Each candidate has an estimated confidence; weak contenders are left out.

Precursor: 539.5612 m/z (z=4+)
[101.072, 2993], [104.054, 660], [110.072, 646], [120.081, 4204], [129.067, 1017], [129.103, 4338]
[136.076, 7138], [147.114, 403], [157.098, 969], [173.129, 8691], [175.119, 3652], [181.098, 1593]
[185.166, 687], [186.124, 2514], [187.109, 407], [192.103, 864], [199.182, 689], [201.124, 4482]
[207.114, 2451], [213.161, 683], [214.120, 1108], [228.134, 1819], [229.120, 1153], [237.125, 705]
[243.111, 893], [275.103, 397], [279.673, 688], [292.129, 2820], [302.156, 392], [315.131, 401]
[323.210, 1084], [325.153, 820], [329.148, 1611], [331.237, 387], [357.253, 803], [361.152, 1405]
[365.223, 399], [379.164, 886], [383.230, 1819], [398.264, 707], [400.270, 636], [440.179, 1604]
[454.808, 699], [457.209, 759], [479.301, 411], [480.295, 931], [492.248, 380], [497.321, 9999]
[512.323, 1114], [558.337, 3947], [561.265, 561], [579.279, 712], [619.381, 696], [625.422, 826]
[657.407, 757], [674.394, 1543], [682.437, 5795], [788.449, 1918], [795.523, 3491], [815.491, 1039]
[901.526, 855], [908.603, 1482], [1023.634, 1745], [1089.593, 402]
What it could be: {"TVYQSLVQNVDILGKPPKR": "99%"}
Intensity explained: 67%
Protein match: assimilatory sulfite reductase (NADPH) (cys-2, Q7RZE3)
Protein positions: 726-744
Neutral mass: 2154.216 Da
Order not shown by the fragments: T1-V2, Y3-Q4, L6-V10, P17-K18
Annotated peaks: 175.12 is y1, 400.27 is y3, 497.32 is y4, 625.42 is y5, 682.44 is y6, 795.52 is y7, 398.26 is y7++, 908.60 is y8, 454.81 is y8++, 1023.63 is y9, 512.32 is y9++, 201.12 is b2, 492.25 is b4, 579.28 is b5, 480.30 is y4-NH3, 674.39 is y12-NH3++, 561.27 is b5-H2O, 173.13 is a2, 185.17 is internal LV-CO, 186.12 is internal GK, 213.16 is internal LV, 214.12 is internal NV, 228.13 is internal VQ, 229.12 is internal DI, 243.11 is internal QN, 292.13 is internal YQ, 323.21 is internal KPP, 329.15 is internal NVD, 361.15 is internal YQS-H2O, 379.16 is internal YQS, 457.21 is internal QNVD, 101.07 is immonium Q, 136.08 is immonium Y

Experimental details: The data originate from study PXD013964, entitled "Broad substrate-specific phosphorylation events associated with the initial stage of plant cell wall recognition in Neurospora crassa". Taxon: Neurospora crassa. Sample details: strain: FGSC 2489; genotype: wild type; medium: Vogel's salts, pre-grown on 2% sucrose; treatment: D-xylose; dose: 2 mM; time: 2 minute. Peptides were produced with trypsin as the protease. The instrument was Q Exactive.